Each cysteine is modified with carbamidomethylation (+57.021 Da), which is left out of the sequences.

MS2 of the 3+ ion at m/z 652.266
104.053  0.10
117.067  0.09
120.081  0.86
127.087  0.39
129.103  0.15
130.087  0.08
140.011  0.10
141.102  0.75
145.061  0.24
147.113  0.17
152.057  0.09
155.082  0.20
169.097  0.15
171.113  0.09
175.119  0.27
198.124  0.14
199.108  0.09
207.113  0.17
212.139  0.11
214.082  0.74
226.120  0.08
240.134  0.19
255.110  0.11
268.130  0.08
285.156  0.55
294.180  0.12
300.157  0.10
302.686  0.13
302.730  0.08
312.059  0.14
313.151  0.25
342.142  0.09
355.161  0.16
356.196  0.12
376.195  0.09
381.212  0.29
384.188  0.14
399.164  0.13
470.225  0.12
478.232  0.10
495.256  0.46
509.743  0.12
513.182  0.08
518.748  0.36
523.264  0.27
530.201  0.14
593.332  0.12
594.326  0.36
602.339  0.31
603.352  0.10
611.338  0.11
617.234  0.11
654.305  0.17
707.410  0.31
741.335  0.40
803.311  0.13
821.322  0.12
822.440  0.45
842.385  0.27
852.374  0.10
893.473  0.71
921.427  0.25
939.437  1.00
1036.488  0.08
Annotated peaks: 175.119 y1 +R | 376.195 y3 +NS | 523.264 y4 +F | 654.305 y5 +M | 741.335 y6 +S | 842.385 y7 +T | 939.437 y8 +P | 470.225 y8^2 | 1036.488 y9 +P | 518.748 y9^2 | 145.061 b2 +SG | 312.059 b3 +S[+79.9663] | 921.427 y8-H2O | 509.743 y9-H2O^2 | 214.082 b3-H3PO4 | 342.142 b4-H3PO4 | 399.164 b5-H3PO4 | 530.201 b6-H3PO4 | 617.234 b7-H3PO4 | 821.322 b9-H3PO4 | 117.067 a2 | 127.087 GP-CO internal | 155.082 GP internal | 171.113 PT-CO internal | 199.108 PT internal | 104.053 imm M | 120.081 imm F
Proposed sequence: SGS[+79.9663]QGMSFGPPTSMFNSR
Estimated confidence: 65%
Other contenders: S[+79.9663]GSQGMSFGPPTSMFNSR, probability 25%; SGSQGMS[+79.9663]FGPPTSMFNSR, probability 10%
Precursor neutral mass: 1953.776 Da

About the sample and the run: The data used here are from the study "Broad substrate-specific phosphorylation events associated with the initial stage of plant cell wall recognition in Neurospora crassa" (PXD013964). Species: Neurospora crassa. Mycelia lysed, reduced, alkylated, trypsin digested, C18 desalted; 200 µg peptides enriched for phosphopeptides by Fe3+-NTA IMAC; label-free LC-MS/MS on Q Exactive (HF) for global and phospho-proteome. Sample details: strain: FGSC 2489; genotype: wild type; medium: Vogel's salts, pre-grown on 2% sucrose; treatment: D-glucose; dose: 2 mM; time: 2 minute; extract: IMAC phosphopeptide enrichment.